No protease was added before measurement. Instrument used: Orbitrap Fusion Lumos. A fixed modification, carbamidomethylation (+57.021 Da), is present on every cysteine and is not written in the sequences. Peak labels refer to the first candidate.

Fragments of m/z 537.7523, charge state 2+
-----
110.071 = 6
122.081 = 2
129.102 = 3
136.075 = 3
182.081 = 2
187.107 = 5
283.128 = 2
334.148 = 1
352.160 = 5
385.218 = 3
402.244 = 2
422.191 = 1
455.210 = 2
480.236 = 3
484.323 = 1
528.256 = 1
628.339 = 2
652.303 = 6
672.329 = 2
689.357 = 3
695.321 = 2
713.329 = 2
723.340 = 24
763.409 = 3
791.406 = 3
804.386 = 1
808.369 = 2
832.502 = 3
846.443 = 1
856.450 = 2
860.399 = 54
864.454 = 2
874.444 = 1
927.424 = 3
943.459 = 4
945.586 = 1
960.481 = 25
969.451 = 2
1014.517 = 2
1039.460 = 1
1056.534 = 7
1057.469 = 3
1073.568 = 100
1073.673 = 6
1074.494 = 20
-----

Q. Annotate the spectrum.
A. y5 at 652.303, y6 at 723.340, y7 at 860.399, y8 2+ at 480.236, b3 at 352.160, b7 at 808.369, b8 2+ at 455.210, y7-NH3 2+ at 422.191, b3-H2O at 334.148, a2 at 187.107, parent at 1074.494, immonium H at 110.071

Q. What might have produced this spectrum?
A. DVHADRNTF (0.99)

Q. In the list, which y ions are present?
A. y5, y6, y7 and y8.

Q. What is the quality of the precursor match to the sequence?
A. The calculated m/z is 537.7518, so the error is +1.0 ppm.

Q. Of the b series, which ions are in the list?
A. b3, b7 and b8.